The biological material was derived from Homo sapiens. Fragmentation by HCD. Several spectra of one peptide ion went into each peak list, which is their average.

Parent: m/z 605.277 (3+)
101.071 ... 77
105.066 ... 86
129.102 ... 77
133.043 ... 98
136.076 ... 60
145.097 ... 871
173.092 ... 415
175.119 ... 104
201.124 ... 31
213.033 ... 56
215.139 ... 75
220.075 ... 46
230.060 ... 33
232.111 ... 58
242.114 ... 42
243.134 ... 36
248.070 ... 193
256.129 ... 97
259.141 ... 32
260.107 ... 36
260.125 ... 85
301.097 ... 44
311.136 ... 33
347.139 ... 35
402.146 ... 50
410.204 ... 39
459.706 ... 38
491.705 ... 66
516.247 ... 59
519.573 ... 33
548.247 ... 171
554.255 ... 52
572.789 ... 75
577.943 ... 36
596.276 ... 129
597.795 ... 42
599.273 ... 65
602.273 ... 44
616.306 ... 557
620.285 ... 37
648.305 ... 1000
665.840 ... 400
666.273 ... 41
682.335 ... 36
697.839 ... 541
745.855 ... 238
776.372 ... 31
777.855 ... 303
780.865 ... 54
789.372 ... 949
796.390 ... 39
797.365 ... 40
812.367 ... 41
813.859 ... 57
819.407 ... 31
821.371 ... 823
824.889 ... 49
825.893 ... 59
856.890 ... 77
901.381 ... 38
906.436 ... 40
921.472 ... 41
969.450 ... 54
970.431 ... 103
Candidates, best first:
  TASC(cam)VSLLC(cam)RPM(ox)C(cam)SR: 0.99
PTMs: carbamidomethylation on C4, carbamidomethylation on C9, oxidation on M12 and carbamidomethylation on C13; Molecular formula: C70H124N24O24S4; Bonds covered: 9 of 14; Taxon: Homo sapiens; Order taken from the database: S6-L7, C9-R10, P11-S14
Fragment assignments: 133.043 [Imm-C(cam)]; 145.097 [a2+]; 173.092 [b2+]; 175.119 [y1+]; 201.124 [internal SL]; 220.075 [internal SC(cam)-CO]; 230.060 [internal SC(cam)-H2O]; 232.111 [internal C(cam)V-CO]; 242.114 [b3-H2O+]; 248.070 [internal SC(cam)]; 260.107 [internal C(cam)V]; 260.125 [b3+]; 347.139 [internal SC(cam)V]; 402.146 [b4-H2O+]; 459.706 [y7-CH4SO++]; 491.705 [y7++]; 516.247 [y8-CH4SO++]; 548.247 [y8++]; 596.276 [y9-NH3++]; 599.273 [prec-H2O+++]; 602.273 [y5-CH4SO+]; 616.306 [y10-CH4SO++]; 648.305 [y10++]; 665.840 [y11-CH4SO++]; 666.273 [y5+]; 697.839 [y11++]; 745.855 [y12-CH4SO++]; 777.855 [y12++]; 789.372 [y13-CH4SO++]; 812.367 [y13-H2O++]; 821.371 [y13++]; 824.889 [y14-CH4SO++]; 856.890 [y14++]